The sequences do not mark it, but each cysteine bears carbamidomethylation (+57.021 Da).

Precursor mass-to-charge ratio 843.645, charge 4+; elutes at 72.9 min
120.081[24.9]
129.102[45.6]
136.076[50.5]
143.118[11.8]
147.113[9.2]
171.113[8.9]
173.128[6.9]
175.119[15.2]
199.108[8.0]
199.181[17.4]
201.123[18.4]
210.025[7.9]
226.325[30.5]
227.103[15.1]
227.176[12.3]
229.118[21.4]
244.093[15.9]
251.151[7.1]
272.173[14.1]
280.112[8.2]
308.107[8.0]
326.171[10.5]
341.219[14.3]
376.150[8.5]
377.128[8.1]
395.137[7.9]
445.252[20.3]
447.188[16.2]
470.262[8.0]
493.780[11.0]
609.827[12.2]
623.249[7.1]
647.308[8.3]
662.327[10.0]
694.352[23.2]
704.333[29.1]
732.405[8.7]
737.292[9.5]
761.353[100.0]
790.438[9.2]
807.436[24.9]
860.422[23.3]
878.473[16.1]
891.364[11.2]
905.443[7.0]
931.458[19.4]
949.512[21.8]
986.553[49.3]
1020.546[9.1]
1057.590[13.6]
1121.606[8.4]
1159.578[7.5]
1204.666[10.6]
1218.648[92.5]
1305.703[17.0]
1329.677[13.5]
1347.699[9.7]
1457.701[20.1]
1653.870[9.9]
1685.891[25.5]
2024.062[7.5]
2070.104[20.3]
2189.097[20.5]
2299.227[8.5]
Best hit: CFSIDNPGYEPEVVAVHPGGDTVAVGGSDGNVR, 90%
Monoisotopic mass: 3370.5524 Da | Share of listed intensity explained: 37% | Source protein: WD repeat-containing protein 1 (Wdr1, Q5RKI0) | Species: Rattus norvegicus | Precursor neutral mass: 3370.551 Da
Ions assigned:
175.119 → y1
445.252 → y4
647.308 → y6
704.333 → y7
761.353 → y8
860.422 → y9
931.458 → y10
1457.701 → y16
2189.097 → y23
1159.578 → y24^2
308.107 → b2
395.137 → b3
623.249 → b5
737.292 → b6
891.364 → b8
377.128 → b3-H2O
280.112 → a2
326.171 → int(PEV)
447.188 → int(PGYE)
120.081 → imm(F)
136.076 → imm(Y)
Another precursor seems to contribute: IINEPTAAAIAYGLDR (2+), giving b2 227.176, b3 341.219, b4 470.262, y6 694.352, y7 807.436, y8 878.473, y9 949.512, y10 1020.546, y12 1218.648, y13 1347.699

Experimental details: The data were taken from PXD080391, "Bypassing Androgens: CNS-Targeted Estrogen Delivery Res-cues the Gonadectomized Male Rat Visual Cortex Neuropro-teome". The biological material was derived from Rattus norvegicus. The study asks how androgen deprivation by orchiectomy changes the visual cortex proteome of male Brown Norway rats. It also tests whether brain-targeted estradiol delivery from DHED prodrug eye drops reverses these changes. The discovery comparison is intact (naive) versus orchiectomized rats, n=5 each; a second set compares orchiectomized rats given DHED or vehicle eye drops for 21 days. Recorded for this sample: strain: Brown Norway; material: visual cortex. The peptides come from proteins digested with trypsin. Spectra were acquired on Orbitrap Exploris 480.